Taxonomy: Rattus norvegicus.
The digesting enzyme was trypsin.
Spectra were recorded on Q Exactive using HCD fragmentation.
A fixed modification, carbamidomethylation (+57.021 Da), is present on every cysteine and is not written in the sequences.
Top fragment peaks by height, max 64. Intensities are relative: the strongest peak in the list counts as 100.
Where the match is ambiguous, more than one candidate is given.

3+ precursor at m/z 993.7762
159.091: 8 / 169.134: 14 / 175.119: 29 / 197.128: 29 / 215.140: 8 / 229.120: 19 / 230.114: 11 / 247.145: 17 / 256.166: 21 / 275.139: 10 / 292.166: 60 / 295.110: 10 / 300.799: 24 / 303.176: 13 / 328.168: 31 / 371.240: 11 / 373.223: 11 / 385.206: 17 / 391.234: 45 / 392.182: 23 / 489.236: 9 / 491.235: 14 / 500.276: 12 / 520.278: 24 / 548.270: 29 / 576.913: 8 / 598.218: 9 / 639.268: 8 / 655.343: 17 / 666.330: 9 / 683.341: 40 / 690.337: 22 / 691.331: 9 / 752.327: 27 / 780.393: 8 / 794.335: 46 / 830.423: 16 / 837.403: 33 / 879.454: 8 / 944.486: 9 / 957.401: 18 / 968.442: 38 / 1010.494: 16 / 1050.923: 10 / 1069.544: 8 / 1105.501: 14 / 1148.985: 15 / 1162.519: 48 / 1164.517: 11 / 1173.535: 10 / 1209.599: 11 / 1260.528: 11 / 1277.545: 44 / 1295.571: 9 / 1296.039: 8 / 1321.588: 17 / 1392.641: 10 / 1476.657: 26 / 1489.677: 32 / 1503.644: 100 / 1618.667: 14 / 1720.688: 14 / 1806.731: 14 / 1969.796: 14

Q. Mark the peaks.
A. 175.12: y(1) +R, 303.18: y(2) +Q, 690.34: y(5) +NCI, 837.40: y(6) +F, 968.44: y(7) +M, 1105.50: y(8) +H, 1162.52: y(9) +G, 1277.55: y(10) +N[+0.9840], 639.27: y(10)^2, 1503.64: y(12) +PE, 752.33: y(12)^2, 1618.67: y(13) +D, 1806.73: y(15) +ST, 1969.80: y(16) +Y, 1050.92: y(17)^2 +M, 1148.99: y(19)^2 +PV, 292.17: b(2) +YK, 391.23: b(3) +V, 520.28: b(4) +E, 683.34: b(5) +Y, 780.39: b(6) +P, 879.45: b(7) +V, 1010.49: b(8) +M, 1476.66: b(12), 1260.53: y(10)-NH3, 275.14: b(2)-NH3, 373.22: b(3)-H2O, 655.34: a(5), 169.13: int(PV-CO), 197.13: int(PV), 229.12: int(VE), 295.11: int(MY), 328.17: int(PVM), 392.18: int(VEY), 489.24: int(VEYP), 491.24: int(YPVM)

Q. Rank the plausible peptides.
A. YKVEYPVMYSTDPEN[+0.9840]GHMFNCIQR
Conf.: 99%

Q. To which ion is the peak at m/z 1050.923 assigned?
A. The signal at m/z 1050.923 corresponds to y(17)^2, namely the last 17 residues (MYSTDPENGHMFNCIQR), charge 2+.

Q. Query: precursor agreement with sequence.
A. The deviation from the calculated m/z of 993.7752 is +1.0 ppm.

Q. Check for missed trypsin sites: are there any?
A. Missed cleavages: 1; C-terminal to K2.